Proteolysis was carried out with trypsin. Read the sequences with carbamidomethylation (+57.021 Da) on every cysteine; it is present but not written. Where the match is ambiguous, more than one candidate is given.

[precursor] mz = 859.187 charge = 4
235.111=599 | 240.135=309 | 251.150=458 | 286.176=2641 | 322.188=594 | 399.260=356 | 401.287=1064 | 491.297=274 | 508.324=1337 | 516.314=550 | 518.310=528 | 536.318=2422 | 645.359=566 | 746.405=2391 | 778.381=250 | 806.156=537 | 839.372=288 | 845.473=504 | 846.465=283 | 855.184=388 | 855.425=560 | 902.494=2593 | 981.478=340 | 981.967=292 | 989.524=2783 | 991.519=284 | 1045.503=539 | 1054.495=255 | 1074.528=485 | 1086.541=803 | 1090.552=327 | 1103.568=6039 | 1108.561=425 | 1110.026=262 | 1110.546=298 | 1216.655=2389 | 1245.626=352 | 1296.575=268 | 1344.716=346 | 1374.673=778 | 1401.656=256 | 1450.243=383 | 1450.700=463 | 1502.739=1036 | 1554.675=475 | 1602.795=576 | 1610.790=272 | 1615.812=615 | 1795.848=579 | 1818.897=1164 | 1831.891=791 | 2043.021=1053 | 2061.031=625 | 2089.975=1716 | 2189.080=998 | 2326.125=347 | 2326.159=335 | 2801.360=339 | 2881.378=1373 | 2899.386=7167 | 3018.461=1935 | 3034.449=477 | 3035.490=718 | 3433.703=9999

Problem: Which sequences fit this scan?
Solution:
1. TLAIHPWSTTHEQLTDEEKINSGVTEDLIR (0.99)

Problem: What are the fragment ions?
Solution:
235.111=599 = none | 240.135=309 = none | 251.150=458 = internal-IH | 286.176=2641 = b3 | 322.188=594 = internal-AIH | 399.260=356 = b4 | 401.287=1064 = y3 | 491.297=274 = none | 508.324=1337 = a5 | 516.314=550 = y4 | 518.310=528 = b5-H2O | 536.318=2422 = b5 | 645.359=566 = y5 | 746.405=2391 = y6 | 778.381=250 = none | 806.156=537 = none | 839.372=288 = none | 845.473=504 = y7 | 846.465=283 = none | 855.184=388 = none | 855.425=560 = none | 902.494=2593 = y8 | 981.478=340 = none | 981.967=292 = none | 989.524=2783 = y9 | 991.519=284 = none | 1045.503=539 = b18++ | 1054.495=255 = none | 1074.528=485 = none | 1086.541=803 = y10-NH3 | 1090.552=327 = b10-H2O | 1103.568=6039 = y10 | 1108.561=425 = b10 | 1110.026=262 = none | 1110.546=298 = none | 1216.655=2389 = y11 | 1245.626=352 = b11 | 1296.575=268 = none | 1344.716=346 = none | 1374.673=778 = b12 | 1401.656=256 = none | 1450.243=383 = none | 1450.700=463 = b26-H2O++ | 1502.739=1036 = b13 | 1554.675=475 = none | 1602.795=576 = none | 1610.790=272 = none | 1615.812=615 = b14 | 1795.848=579 = none | 1818.897=1164 = y16 | 1831.891=791 = b16 | 2043.021=1053 = y18-NH3 | 2061.031=625 = none | 2089.975=1716 = b18 | 2189.080=998 = y19 | 2326.125=347 = none | 2326.159=335 = y20 | 2801.360=339 = y24 | 2881.378=1373 = y25-NH3 | 2899.386=7167 = none | 3018.461=1935 = y26-NH3 | 3034.449=477 = none | 3035.490=718 = y26 | 3433.703=9999 = precursor

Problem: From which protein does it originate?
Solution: O-acetylhomoserine aminocarboxypropyltransferase (SMACR_02379, A0A8S8ZSU4), residues 375 to 404.

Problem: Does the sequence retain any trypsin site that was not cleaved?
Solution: 1 in total, after K19.

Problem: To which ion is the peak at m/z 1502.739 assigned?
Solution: m/z 1502.739 = b13; the first 13 residues (TLAIHPWSTTHEQ), charge 1+.